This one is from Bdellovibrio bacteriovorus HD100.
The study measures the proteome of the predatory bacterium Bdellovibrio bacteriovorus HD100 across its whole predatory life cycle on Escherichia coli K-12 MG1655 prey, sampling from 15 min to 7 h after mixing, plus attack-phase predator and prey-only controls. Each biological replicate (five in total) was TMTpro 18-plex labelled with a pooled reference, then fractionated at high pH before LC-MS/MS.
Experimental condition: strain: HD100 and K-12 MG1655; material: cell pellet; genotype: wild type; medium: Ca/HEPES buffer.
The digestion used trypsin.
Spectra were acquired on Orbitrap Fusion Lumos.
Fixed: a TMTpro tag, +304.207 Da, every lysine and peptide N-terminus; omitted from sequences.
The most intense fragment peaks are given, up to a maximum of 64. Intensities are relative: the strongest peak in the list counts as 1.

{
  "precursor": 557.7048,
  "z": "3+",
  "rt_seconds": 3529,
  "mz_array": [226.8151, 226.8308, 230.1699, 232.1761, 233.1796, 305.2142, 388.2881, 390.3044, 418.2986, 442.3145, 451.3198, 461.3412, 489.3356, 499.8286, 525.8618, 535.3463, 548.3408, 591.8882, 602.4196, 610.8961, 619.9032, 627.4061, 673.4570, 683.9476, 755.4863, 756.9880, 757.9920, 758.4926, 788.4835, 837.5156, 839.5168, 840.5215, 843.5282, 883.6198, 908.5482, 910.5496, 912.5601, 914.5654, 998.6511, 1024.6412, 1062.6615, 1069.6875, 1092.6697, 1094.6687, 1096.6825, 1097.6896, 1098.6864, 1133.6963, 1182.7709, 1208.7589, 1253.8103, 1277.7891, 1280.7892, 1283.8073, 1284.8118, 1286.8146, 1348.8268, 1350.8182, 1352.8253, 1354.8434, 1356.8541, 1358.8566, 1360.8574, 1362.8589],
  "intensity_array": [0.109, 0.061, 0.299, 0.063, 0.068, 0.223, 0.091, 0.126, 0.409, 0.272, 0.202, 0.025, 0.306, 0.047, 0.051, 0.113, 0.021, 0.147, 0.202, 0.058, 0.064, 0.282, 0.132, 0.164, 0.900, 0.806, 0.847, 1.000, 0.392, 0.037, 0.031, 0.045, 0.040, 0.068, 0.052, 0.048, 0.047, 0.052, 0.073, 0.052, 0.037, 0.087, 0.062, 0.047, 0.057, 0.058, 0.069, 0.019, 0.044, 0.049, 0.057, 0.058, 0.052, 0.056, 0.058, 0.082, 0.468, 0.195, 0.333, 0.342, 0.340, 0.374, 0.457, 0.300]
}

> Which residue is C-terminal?
K, that is, lysine.

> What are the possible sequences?
LALADKK - confident, 99%

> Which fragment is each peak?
{"intact tag": 305.2142, "a1+": 390.3044, "b1+": 418.2986, "y2++": 442.3145, "y1+": 451.3198, "a2+": 461.3412, "b2+": 489.3356, "y3++": 499.8286, "y4++": 535.3463, "y5++": 591.8882, "b3+": 602.4196, "b6++": 610.8961, "y6++": 627.4061, "b4+": 673.4570, "b5+": 788.4835, "y2+": 883.6198, "y3+": 998.6511, "y4+": 1069.6875, "y5+": 1182.7709, "y6+": 1253.8103}

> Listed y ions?
y1, y2, y3, y4, y5 and y6.

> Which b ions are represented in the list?
b1, b2, b3, b4, b5 and b6.

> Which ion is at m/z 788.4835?
The peak at m/z 788.4835 comes from b5+, that is, the first 5 residues (LALAD), charge 1+.